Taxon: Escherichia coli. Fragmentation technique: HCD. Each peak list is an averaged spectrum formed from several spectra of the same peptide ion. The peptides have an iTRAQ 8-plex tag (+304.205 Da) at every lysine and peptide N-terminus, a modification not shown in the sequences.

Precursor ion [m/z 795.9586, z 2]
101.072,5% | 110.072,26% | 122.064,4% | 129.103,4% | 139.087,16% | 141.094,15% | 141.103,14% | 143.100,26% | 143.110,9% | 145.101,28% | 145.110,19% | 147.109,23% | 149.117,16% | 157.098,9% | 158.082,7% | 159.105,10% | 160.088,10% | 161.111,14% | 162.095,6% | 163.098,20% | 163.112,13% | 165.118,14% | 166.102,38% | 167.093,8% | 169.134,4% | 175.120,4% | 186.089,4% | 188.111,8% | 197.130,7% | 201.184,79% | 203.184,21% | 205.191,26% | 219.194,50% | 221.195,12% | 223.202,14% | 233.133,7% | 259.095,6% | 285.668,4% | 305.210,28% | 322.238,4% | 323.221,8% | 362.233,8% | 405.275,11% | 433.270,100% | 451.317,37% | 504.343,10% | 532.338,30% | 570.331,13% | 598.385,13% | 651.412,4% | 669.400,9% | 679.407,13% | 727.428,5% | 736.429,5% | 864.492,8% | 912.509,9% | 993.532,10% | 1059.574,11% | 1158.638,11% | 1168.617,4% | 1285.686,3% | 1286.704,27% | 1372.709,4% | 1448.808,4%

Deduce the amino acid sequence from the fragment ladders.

Precursor m/z 795.9586, charge 2+, neutral mass 1589.903 Da.

We read the y series from the C-terminus, starting from water plus a proton (19.018):
y1 451.317: +432.299 = K(+304.21)
y2 598.385: +147.068 = F
y3 727.428: +129.043 = E
y5 912.509: +185.081 = a gap (could be A + N, or G + Q, in either order)
y6 1059.574: +147.065 = F
y7 1158.638: +99.064 = V
The last y ion falls 432.27 short of MH+, which corresponds to Q with the terminal +304.21

We read the b series from the N-terminus, starting from a proton (1.007):
b1 433.270: +432.263 = Q with the terminal +304.21
b2 532.338: +99.068 = V
b3 679.407: +147.069 = F
b4 736.429: +57.022 = G
b5 864.492: +128.063 = Q
b6 993.532: +129.040 = E
Remainder from the last b ion to MH+ minus water: 579.37 = a gap (could be F + K(+304.21), in either order)

Record: peptide QVFGQEFK, matched; mass 1589.903 Da, calculated.

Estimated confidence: 99%
Matched peaks:
451.317	y1 +K
598.385	y2 +F
727.428	y3 +E
912.509	y5 +GQ
1059.574	y6 +F
1158.638	y7 +V
433.270	b1 +Q
532.338	b2 +V
679.407	b3 +F
736.429	b4 +G
864.492	b5 +Q
993.532	b6 +E
405.275	a1
504.343	a2
651.412	a3
101.072	imm(Q)
305.210	whole tag